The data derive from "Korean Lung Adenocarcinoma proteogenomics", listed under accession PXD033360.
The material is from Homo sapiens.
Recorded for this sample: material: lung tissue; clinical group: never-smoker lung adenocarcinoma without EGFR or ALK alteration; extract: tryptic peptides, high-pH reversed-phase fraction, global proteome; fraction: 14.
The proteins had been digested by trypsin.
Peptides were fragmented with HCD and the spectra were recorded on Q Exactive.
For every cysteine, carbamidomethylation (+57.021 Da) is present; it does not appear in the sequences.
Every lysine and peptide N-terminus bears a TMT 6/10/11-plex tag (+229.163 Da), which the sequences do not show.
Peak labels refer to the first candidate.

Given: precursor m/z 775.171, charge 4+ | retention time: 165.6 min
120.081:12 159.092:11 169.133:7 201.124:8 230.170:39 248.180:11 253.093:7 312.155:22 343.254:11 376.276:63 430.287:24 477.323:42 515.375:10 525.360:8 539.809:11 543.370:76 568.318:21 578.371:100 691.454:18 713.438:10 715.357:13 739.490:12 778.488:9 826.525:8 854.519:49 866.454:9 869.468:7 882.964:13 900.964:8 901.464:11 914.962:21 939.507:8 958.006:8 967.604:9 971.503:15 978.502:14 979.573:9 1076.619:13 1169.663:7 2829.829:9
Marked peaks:
y1 +K: 376.276
y2 +T: 477.323
y3 +T: 578.371
y4 +I: 691.454
y5 +S: 778.488
b1 +I: 343.254
b2 +S: 430.287
b3 +I: 543.370
b5 +PV: 739.490
b6 +D: 854.519
b7 +I: 967.604
b9 +SD: 1169.663
b3-H2O: 525.360
a3: 515.375
a6: 826.525
int SI: 201.124
int PVD: 312.155
whole tag: 230.170
ID: ISIPVDISDSDM[Oxidation]M[Oxidation]LNIINSSITTK
Match probability: 0.90
Other candidates: none in contention
PTMs: oxidation on M12 and oxidation on M13; Molecular formula: C127[13C]8H231N29[15N]2O46S2; Calculated mass: 3096.6340 Da; From protein: T-complex protein 1 subunit gamma (CCT3, P49368); Protein positions: 140-163; Species: Homo sapiens; Observed mass: 3096.655 Da